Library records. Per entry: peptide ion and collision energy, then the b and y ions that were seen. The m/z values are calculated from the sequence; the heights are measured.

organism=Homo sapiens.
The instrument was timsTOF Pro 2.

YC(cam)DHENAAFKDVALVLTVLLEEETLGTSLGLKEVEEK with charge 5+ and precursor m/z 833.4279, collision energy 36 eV
1616.8077 [12] <b29²⁺>
1131.6256 [22] <y10>
1108.5990 [84] <y20²⁺>
1024.0013 [30] <b18²⁺>
1002.5228 [48] <y18²⁺>
974.4671 [28] <b17²⁺>
945.9808 [100] <y17²⁺>
923.9432 [32] <b16²⁺>
881.4595 [41] <y16²⁺>
867.4012 [29] <b15²⁺>
817.8670 [73] <b14²⁺>
816.9382 [53] <y15²⁺>
761.4039 [33] <y6>
761.3250 [68] <b13²⁺>
752.4169 [24] <y14²⁺>
725.8065 [31] <b12²⁺>
701.8930 [74] <y13²⁺>
645.3510 [28] <y12²⁺>
633.3090 [42] <y5>
566.3164 [68] <y10²⁺>
504.2664 [49] <y4>
276.1554 [57] <y2>

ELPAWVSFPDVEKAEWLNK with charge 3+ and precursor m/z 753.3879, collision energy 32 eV
1475.7529 [49] <y12>
1328.6844 [12] <y11>
1017.5364 [14] <y8>
1008.5149 [100] <y17²⁺>
959.9885 [83] <y16²⁺>
924.4700 [85] <y15²⁺>
888.4938 [13] <y7>
831.4303 [60] <y14²⁺>
783.4036 [78] <b7>
781.8961 [70] <y13²⁺>
760.3988 [12] <y6>
738.3801 [87] <y12²⁺>
696.3715 [40] <b6>
664.8459 [58] <y11²⁺>
616.3195 [85] <y10²⁺>
597.3031 [24] <b5>
560.3191 [30] <y4>
558.8060 [42] <y9²⁺>
509.2718 [74] <y8²⁺>
444.7505 [34] <y7²⁺>
411.2238 [27] <b4>
374.2398 [14] <y3>
340.1867 [55] <b3>
261.1557 [60] <y2>
243.1339 [87] <b2>

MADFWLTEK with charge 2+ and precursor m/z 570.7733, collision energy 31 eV
1009.4989 [14] <y8>
938.4618 [28] <y7>
823.4349 [67] <y6>
676.3665 [35] <y5>
651.2595 [100] <b5>
490.2871 [52] <y4>
377.2031 [68] <y3>
318.1118 [13] <b3>
276.1554 [67] <y2>

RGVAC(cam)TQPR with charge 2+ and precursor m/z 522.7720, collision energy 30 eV
888.4356 [100] <y8>
870.4250 [41] <b8>
831.4141 [13] <y7>
773.3723 [41] <b7>
732.3458 [41] <y6>
661.3086 [45] <y5>
645.3137 [26] <b6>
544.2661 [26] <b5>
501.2780 [11] <y4>

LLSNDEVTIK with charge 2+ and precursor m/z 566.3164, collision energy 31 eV
1018.5415 [35] <y9>
905.4575 [47] <y8>
818.4254 [53] <y7>
704.3825 [78] <y6>
589.3555 [16] <y5>
543.2773 [74] <b5>
460.3130 [34] <y4>
361.2445 [81] <y3>
227.1754 [100] <b2>

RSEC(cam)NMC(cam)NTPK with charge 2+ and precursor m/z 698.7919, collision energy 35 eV
1153.4435 [20] <y9>
1153.4183 [36] <b9>
1052.3706 [28] <b8>
778.2971 [38] <b6>
647.2566 [47] <b5>
619.2868 [17] <y5>
533.2137 [9] <b4>
459.2562 [47] <y4>
373.1830 [18] <b3>
345.2133 [9] <y3>
244.1656 [100] <y2>